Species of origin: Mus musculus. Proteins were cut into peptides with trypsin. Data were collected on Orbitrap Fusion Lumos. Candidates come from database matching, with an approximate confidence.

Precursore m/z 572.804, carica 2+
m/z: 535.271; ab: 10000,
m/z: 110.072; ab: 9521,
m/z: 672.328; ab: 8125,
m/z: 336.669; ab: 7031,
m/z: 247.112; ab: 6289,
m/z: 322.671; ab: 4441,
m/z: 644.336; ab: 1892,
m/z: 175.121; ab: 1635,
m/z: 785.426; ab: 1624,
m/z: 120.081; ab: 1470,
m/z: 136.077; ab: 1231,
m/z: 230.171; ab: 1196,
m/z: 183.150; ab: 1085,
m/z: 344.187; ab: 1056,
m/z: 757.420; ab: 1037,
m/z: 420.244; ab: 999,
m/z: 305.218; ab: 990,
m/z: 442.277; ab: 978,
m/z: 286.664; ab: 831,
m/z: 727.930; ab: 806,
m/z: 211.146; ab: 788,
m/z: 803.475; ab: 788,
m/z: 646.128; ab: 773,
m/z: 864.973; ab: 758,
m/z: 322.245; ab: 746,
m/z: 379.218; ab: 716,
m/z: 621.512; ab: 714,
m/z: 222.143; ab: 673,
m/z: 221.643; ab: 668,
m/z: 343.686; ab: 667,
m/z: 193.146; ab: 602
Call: [TMTpro]-DDHLLPM
Posterior probability: 95%
Next best: nothing close
Modified residues: a TMTpro tag on the N-terminus
Calculated monoisotopic mass: 1143.5919 Da
From protein: Cation-dependent mannose-6-phosphate receptor (M6pr, P24668)
Organism: Mus musculus
Fragment annotation: 110.07 imm. H, 183.15 internal LP-CO, 211.15 internal LP, 247.11 y(2), 305.22 cleaved tag, 420.24 b(1), 535.27 b(2), 644.34 a(3), 672.33 b(3)